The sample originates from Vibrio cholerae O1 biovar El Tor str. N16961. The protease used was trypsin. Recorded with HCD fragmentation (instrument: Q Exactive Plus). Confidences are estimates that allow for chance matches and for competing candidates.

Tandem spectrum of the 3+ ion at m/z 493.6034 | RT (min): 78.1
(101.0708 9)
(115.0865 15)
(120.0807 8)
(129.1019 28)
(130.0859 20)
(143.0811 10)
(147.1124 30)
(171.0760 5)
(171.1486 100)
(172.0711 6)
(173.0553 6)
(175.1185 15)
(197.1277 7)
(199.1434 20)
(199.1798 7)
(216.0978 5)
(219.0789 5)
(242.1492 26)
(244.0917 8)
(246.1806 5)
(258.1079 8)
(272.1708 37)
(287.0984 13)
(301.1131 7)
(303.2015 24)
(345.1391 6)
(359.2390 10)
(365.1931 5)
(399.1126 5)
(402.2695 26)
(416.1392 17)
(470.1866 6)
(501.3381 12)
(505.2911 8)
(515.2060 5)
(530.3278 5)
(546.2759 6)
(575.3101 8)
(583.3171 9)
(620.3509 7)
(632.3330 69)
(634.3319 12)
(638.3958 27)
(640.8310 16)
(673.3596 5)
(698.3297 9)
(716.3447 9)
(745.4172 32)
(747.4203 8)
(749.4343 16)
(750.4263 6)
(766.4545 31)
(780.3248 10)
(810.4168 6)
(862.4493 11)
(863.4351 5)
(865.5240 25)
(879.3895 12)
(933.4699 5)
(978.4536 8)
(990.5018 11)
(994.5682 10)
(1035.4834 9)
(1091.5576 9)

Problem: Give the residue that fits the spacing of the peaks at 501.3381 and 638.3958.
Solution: The two peaks differ by 137.0577; this matches histidine (H), residue mass 137.0589.

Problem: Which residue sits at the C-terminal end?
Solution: Lysine, K.

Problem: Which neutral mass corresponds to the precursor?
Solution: 1477.788 Da; that is (m/z − 1.00728) times 3.

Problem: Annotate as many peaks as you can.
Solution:
171.1486: a2
766.4545: y7
147.1124: y1
129.1019: y1-H2O
638.3958: y6
402.2695: y4
865.5240: y8
303.2015: y3
130.0859: y1-NH3
199.1434: b2
416.1392: internal DGNE
640.8310: y12++
749.4343: y7-NH3
287.0984: internal DGN
501.3381: y5
994.5682: y9
101.0708: imm(Q)
583.3171: y11++
244.0917: internal NE
978.4536: b9
301.1131: internal GNE
173.0553: internal DG
172.0711: internal GN
246.1806: y2
216.0978: internal NE-CO
365.1931: internal VQH

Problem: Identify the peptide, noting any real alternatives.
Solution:
1) VVDGNEVQHVVGVK, very strong, 99%

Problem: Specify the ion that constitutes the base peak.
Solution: The ion a2 accounts for m/z 171.1486: the first 2 residues (VV), charge 1+, minus CO.

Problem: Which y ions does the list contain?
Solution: y1, y2, y3, y4, y5, y6, y7, y8, y9, y11 and y12.

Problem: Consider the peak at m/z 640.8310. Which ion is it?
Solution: Identity of m/z 640.8310: y12++ - the last 12 residues (DGNEVQHVVGVK), charge 2+.

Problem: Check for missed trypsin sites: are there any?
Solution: There are none.